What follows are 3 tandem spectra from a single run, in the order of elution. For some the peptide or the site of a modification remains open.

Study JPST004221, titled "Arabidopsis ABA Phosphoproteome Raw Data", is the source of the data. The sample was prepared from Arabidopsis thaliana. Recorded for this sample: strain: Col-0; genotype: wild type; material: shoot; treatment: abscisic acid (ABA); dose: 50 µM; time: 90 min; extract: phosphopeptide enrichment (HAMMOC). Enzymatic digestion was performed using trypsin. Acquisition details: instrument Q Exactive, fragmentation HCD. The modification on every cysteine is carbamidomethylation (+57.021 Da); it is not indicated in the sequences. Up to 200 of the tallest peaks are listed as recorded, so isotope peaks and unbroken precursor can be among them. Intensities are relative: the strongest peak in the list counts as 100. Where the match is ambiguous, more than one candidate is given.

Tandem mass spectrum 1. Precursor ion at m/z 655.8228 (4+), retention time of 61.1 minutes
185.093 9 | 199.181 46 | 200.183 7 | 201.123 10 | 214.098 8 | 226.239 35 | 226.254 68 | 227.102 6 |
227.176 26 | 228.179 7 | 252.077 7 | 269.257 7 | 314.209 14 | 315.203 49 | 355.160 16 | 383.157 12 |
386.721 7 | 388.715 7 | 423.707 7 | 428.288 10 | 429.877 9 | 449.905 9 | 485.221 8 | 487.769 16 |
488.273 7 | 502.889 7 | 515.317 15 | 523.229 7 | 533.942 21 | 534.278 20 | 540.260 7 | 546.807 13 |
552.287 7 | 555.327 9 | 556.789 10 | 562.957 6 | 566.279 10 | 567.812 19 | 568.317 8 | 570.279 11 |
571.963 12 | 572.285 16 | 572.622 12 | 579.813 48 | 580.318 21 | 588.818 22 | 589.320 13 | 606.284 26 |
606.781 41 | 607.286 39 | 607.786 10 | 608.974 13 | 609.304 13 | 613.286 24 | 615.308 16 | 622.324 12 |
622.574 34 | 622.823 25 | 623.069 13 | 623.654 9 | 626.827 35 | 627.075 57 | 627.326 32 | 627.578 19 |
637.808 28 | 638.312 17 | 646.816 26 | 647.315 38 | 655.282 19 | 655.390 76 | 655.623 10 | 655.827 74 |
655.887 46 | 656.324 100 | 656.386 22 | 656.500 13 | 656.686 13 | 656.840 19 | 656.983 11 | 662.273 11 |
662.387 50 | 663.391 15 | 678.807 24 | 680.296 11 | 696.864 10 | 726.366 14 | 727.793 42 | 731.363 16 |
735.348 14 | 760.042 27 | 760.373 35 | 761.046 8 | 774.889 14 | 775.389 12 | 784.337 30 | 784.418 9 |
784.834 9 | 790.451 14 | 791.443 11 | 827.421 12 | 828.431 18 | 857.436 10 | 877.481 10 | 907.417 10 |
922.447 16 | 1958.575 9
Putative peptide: ILSPAHKPESSSGTSS(ph)PSQFSLPAK (confidence 0.35) / ILSPAHKPESSSGTS(ph)SPSQFSLPAK (confidence 0.15) / ILSPAHKPES(ph)SSGTSSPSQFSLPAK (confidence 0.10) / ILSPAHKPESS(ph)SGTSSPSQFSLPAK (confidence 0.10)
Too few site-determining ions to place the modification firmly.
Fragment assignments (best match): a_2+ at 199.181 | a_2+ isotope at 200.183 | y_2-NH3+ at 201.123 | b_2+ at 227.176 | b_2+ isotope at 228.179 | b_3+ at 314.209 | y_3+ at 315.203 | y_7-H2O++ at 386.721 | y_4+ at 428.288 | y_9++ at 487.769 | y_9++ isotope at 488.273 | y_5+ at 515.317 | precursor++++ at 655.827 | y_6+ at 662.387 | y_6+ isotope at 663.391 | b_14++ at 696.864 | b_15-H2O++ at 731.363 | b_16-H3PO4++ at 774.889 | b_16-H3PO4++ isotope at 775.389 | y_7+ at 790.451 | y_8+ at 877.481 | b_18-NH3++ at 907.417

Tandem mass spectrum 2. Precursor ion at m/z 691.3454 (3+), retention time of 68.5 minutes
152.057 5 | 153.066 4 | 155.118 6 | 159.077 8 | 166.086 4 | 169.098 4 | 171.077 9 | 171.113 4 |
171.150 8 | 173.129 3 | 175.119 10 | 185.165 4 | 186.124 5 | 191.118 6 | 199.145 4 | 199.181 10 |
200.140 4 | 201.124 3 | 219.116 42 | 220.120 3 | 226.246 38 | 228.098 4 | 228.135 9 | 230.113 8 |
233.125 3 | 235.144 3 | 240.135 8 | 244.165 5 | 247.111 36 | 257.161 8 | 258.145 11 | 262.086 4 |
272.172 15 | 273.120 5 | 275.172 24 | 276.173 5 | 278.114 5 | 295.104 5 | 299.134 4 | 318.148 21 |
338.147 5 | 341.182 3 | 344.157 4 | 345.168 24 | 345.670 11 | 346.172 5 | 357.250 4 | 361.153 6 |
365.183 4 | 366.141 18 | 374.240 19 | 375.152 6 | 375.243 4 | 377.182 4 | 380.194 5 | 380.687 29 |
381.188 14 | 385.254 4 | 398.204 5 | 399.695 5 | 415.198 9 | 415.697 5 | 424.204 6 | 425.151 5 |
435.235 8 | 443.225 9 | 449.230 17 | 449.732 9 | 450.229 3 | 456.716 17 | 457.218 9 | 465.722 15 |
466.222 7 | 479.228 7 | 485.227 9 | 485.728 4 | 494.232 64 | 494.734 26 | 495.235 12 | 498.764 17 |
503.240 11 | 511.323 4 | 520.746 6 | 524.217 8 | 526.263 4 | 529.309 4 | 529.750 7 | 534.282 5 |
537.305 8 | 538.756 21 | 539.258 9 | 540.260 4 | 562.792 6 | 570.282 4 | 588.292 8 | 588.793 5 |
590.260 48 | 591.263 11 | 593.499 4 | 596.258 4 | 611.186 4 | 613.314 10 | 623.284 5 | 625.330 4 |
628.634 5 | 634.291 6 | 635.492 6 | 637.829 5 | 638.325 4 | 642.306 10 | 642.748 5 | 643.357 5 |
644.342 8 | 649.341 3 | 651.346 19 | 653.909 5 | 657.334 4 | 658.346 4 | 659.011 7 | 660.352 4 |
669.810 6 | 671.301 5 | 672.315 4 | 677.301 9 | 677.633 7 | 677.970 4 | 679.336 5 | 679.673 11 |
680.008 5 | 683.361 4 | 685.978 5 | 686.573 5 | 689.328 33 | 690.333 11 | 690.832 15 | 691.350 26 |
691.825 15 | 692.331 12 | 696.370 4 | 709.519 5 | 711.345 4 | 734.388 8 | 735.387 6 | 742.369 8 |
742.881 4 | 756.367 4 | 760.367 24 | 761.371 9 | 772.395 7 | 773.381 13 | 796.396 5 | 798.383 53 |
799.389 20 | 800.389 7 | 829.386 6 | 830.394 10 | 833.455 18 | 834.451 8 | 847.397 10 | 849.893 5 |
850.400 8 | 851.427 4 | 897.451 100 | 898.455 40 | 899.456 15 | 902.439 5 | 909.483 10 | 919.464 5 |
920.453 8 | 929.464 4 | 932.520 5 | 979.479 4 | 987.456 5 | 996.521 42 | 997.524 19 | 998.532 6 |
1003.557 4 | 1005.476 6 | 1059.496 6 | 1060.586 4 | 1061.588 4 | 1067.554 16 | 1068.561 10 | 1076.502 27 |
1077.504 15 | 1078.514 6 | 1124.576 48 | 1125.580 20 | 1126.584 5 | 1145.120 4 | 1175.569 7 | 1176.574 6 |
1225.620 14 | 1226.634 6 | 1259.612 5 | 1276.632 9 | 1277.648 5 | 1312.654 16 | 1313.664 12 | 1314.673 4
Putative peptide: M(ox)VASGQVASTGAVVM(ox)NYVQK (confidence 0.99)
Theoretical neutral mass: 2071.0078 Da
Share of listed intensity explained: 53%
Fragment assignments: int(AS) at 159.077 | int(VA) at 171.113 | int(VV-CO) at 171.150 | int(VV) at 199.145 | int(QV-CO) at 200.140 | a_2+ at 219.116 | a_2+ isotope at 220.120 | int(QV) at 228.135 | int(TGA) at 230.113 | b_2+ at 247.111 | y_2-H2O+ at 257.161 | y_2-NH3+ at 258.145 | int(M(ox)N) at 262.086 | int(SGQ) at 273.120 | y_2+ at 275.172 | y_2+ isotope at 276.173 | int(NY) at 278.114 | b_3+ at 318.148 | b_4-CH4SO+ at 341.182 | int(ASGQ) at 344.157 | int(VM(ox)N) at 361.153 | y_3+ at 374.240 | y_3+ isotope at 375.243 | int(NYV) at 377.182 | b_5-CH4SO+ at 398.204 | y_6++ at 399.695 | int(M(ox)NY) at 425.151 | y_7++ at 449.230 | y_7++ isotope at 449.732 | y_7++ 2nd isotope at 450.229 | y_8++ at 498.764 | int(VM(ox)NY) at 524.217 | b_6-CH4SO+ at 526.263 | y_9++ at 534.282 | y_4+ at 537.305 | y_10++ at 562.792 | b_6+ at 590.260 | b_6+ isotope at 591.263 | y_11++ at 613.314 | b_7-CH4SO+ at 625.330 | y_5+ at 651.346 | b_7+ at 689.328 | b_7+ isotope at 690.333 | b_8-CH4SO+ at 696.370 | y_6-CH4SO+ at 734.388 | y_6-CH4SO+ isotope at 735.387 | b_8+ at 760.367 | b_8+ isotope at 761.371 | y_6+ at 798.383 | y_6+ isotope at 799.389 | y_6+ 2nd isotope at 800.389 | b_9-H2O+ at 829.386 | y_7-CH4SO+ at 833.455 | b_9+ at 847.397 | y_7+ at 897.451 | y_7+ isotope at 898.455 | y_7+ 2nd isotope at 899.456 | y_8-CH4SO+ at 932.520 | b_11-H2O+ at 987.456 | y_8+ at 996.521 | y_8+ isotope at 997.524 | y_8+ 2nd isotope at 998.532 | y_9-CH4SO+ at 1003.557 | b_11+ at 1005.476 | y_9+ at 1067.554 | y_9+ isotope at 1068.561 | b_12+ at 1076.502 | b_12+ isotope at 1077.504 | b_12+ 2nd isotope at 1078.514 | y_10+ at 1124.576 | y_10+ isotope at 1125.580 | y_10+ 2nd isotope at 1126.584 | b_13+ at 1175.569 | b_13+ isotope at 1176.574 | y_11+ at 1225.620 | y_11+ isotope at 1226.634 | y_12+ at 1312.654 | y_12+ isotope at 1313.664 | y_12+ 2nd isotope at 1314.673

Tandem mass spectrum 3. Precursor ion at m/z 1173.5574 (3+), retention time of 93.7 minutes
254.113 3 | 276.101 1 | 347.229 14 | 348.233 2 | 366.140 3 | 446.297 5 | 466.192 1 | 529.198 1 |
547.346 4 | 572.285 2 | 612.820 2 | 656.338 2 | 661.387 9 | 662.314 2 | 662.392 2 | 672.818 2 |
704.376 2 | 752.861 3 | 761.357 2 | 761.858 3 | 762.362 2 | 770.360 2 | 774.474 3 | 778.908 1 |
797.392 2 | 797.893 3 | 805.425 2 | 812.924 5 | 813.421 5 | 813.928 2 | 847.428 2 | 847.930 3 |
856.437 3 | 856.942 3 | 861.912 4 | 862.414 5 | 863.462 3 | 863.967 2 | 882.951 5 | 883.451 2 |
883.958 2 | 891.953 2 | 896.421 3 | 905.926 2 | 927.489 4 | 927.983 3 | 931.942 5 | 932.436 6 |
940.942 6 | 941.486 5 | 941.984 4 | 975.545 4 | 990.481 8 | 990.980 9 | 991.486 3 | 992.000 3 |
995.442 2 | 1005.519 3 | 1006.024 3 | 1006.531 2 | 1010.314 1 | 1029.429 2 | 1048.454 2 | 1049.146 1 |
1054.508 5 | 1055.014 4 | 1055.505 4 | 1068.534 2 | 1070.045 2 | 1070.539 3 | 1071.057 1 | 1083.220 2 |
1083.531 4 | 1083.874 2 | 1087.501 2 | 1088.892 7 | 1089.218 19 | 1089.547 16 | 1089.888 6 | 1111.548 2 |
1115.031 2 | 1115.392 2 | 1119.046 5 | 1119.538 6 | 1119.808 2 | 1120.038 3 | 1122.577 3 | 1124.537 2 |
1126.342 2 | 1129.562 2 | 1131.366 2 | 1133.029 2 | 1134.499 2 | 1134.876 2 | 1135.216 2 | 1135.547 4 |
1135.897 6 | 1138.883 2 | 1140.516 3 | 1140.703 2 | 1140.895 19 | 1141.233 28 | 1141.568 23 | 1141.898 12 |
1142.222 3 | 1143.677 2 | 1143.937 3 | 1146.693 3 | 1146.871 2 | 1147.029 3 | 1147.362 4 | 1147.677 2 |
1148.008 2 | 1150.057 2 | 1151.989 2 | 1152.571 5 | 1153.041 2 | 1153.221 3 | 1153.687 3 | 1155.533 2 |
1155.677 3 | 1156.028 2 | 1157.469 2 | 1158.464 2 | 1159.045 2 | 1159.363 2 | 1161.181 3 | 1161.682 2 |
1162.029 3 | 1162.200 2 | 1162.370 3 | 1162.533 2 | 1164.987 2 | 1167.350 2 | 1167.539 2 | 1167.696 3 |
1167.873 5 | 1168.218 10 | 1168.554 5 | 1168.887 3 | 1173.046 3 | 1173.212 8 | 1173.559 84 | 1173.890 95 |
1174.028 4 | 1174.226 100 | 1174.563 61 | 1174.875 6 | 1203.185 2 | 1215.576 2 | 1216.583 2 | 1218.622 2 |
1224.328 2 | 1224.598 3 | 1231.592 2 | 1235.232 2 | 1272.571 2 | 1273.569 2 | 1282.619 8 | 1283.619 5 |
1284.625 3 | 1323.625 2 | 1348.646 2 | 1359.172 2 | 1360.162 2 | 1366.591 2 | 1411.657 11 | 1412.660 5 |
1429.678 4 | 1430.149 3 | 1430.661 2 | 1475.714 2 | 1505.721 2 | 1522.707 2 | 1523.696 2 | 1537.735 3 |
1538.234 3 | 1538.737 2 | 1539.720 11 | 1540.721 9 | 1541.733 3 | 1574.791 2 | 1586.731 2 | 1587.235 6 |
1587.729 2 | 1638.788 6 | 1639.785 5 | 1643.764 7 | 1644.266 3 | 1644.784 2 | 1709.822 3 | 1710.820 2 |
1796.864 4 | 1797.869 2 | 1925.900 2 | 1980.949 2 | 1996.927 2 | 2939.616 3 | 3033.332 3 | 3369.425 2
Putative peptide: SSPPPEKPTAHLS(ph)LAESAVQECM(ox)SNINTVISK (confidence 0.90) / SS(ph)PPPEKPTAHLSLAESAVQECM(ox)SNINTVISK (confidence 0.05)
Too few site-determining ions to place the modification firmly.
Theoretical neutral mass: 3517.6470 Da
Share of listed intensity explained: 71%
Fragment assignments (best match): b_3-H2O+ at 254.113 | y_3+ at 347.229 | y_3+ isotope at 348.233 | y_4+ at 446.297 | y_5+ at 547.346 | b_12-H2O++ at 612.820 | b_13-H3PO4++ at 656.338 | y_6+ at 661.387 | y_6+ isotope at 662.392 | b_14-H2O++ at 752.861 | y_13-H2O++ at 761.357 | b_14++ at 761.858 | b_14++ isotope at 762.362 | y_13++ at 770.360 | y_7+ at 774.474 | b_15++ at 797.392 | b_15++ isotope at 797.893 | b_16-H3PO4++ at 812.924 | b_16-H3PO4++ isotope at 813.421 | b_16-H3PO4++ 2nd isotope at 813.928 | b_17-H3PO4++ at 856.437 | b_17-H3PO4++ isotope at 856.942 | b_16++ at 861.912 | b_16++ isotope at 862.414 | b_18-H3PO4++ at 891.953 | b_17-H2O++ at 896.421 | b_18-H2O++ at 931.942 | b_18-H2O++ isotope at 932.436 | b_18++ at 940.942 | b_19-H3PO4++ at 941.486 | b_19-H3PO4++ isotope at 941.984 | y_9+ at 975.545 | b_19++ at 990.481 | b_19++ isotope at 990.980 | b_19++ 2nd isotope at 991.486 | b_20-H3PO4++ at 1005.519 | b_20-H3PO4++ isotope at 1006.024 | b_20-H3PO4++ 2nd isotope at 1006.531 | b_20++ at 1054.508 | b_20++ isotope at 1055.014 | b_21-H3PO4++ at 1070.045 | b_21-H3PO4++ isotope at 1070.539 | b_11-H2O+ at 1111.548 | b_21++ at 1119.046 | b_21++ isotope at 1119.538 | b_21++ 2nd isotope at 1120.038 | y_10+ at 1122.577 | b_11+ at 1129.562 | precursor-H3PO4+++ at 1140.895 | precursor-H3PO4+++ isotope at 1141.233 | precursor-H3PO4+++ 2nd isotope at 1141.568 | precursor-H3PO4+++ 3rd isotope at 1141.898 | b_22-H3PO4++ at 1150.057 | precursor-H2O+++ at 1167.539 | precursor-H2O+++ isotope at 1167.873 | precursor-H2O+++ 2nd isotope at 1168.218 | precursor-H2O+++ 3rd isotope at 1168.554 | precursor+++ at 1173.559 | precursor+++ isotope at 1173.890 | precursor+++ 2nd isotope at 1174.226 | precursor+++ 3rd isotope at 1174.563 | y_11-CH4SO+ at 1218.622 | b_23++ at 1272.571 | y_11+ at 1282.619 | y_11+ isotope at 1283.619 | y_11+ 2nd isotope at 1284.625 | y_12+ at 1411.657 | y_12+ isotope at 1412.660 | y_13-CH4SO+ at 1475.714 | b_14-NH3+ at 1505.721 | b_14+ at 1522.707 | b_29-H3PO4++ at 1537.735 | b_29-H3PO4++ isotope at 1538.234 | b_29-H3PO4++ 2nd isotope at 1538.737 | y_13+ at 1539.720 | y_13+ isotope at 1540.721 | y_13+ 2nd isotope at 1541.733 | y_14-CH4SO+ at 1574.791 | b_29++ at 1586.731 | b_29++ isotope at 1587.235 | b_29++ 2nd isotope at 1587.729 | y_14+ at 1638.788 | y_14+ isotope at 1639.785 | y_15+ at 1709.822 | y_15+ isotope at 1710.820 | y_16+ at 1796.864 | y_16+ isotope at 1797.869 | y_17+ at 1925.900 | y_18+ at 1996.927